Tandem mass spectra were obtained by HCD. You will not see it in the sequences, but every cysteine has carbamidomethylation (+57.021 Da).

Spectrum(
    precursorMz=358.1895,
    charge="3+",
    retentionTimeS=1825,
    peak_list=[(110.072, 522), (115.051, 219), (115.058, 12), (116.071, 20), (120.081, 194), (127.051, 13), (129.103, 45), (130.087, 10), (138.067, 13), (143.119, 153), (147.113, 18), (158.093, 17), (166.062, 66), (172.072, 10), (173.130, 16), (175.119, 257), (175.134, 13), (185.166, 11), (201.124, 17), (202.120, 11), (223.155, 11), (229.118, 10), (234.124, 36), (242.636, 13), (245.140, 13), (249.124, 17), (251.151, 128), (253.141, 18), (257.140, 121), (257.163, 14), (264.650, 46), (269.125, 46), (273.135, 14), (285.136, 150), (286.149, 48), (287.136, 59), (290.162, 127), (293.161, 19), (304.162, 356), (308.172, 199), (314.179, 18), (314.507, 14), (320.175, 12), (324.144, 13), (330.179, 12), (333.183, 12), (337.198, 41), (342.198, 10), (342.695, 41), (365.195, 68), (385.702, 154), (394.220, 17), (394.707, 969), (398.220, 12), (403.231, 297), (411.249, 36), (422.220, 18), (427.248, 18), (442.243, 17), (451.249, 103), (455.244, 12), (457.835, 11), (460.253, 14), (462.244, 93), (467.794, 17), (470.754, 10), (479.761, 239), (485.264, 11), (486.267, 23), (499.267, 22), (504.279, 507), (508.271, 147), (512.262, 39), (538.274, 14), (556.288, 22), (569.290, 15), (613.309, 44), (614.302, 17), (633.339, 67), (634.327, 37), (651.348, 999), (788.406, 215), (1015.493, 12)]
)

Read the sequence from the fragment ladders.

The precursor appears at m/z 358.1895 with charge 3+; its neutral mass is 1071.547 Da.

y ions: C-terminus first, starting mass water plus a proton (19.018):
y1 175.119: +156.101 = R
y2 304.162: +129.043 = E
y3 403.231: +99.069 = V
y4 504.279: +101.048 = T
y5 651.348: +147.069 = F
y6 788.406: +137.058 = H
What is left from the last y ion to MH+: 284.15 = a gap that could be Q + R

The b series goes from the N-terminus, and its starting value is a proton (1.007):
b 115.051: +114.044 = maybe N, or G + G
b 172.072: +57.021 = G
b 422.220: +250.148 = a gap that could be H + L/I
b 569.290: +147.070 = F

Given the precursor mass, the b ion at 172.072 and the y ion at 788.406 break bonds that are 113.08 apart: L/I

What the steps support is (114.044 Da)GLHFTVER; they leave the rest open. Each L may be isoleucine.

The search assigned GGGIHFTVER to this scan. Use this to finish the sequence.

Gap 114.044 -> GG (114.043)
Its calculated mass is 1071.546 Da, and the precursor gives 1071.547.

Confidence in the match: 0.99
Fragment annotation: Imm-H (110.072); b2 (115.051); Imm-F (120.081); y1-NH3 (158.093); b3 (172.072); int. TV-CO (173.130); y1 (175.119); int. TV (201.124); y3^2 (202.120); int. IH-CO (223.155); int. VE (229.118); int. FT (249.124); int. IH (251.151); int. HF-CO (257.140); int. HF (285.136); y2-H2O (286.149); y2-NH3 (287.136); y2 (304.162); int. GIH (308.172); y8^3 (320.175); int. GGIH (365.195); y6-H2O^2 (385.702); a5 (394.220); y6^2 (394.707); int. IHF (398.220); y3 (403.231); b5 (422.220); y7-H2O^2 (442.243); y7^2 (451.249); int. GIHF (455.244); y8-H2O^2 (470.754); y8^2 (479.761); y4-H2O (486.267); y9-H2O^2 (499.267); y4 (504.279); y9^2 (508.271); b6 (569.290); y5-H2O (633.339); y5-NH3 (634.327); y5 (651.348); y6 (788.406)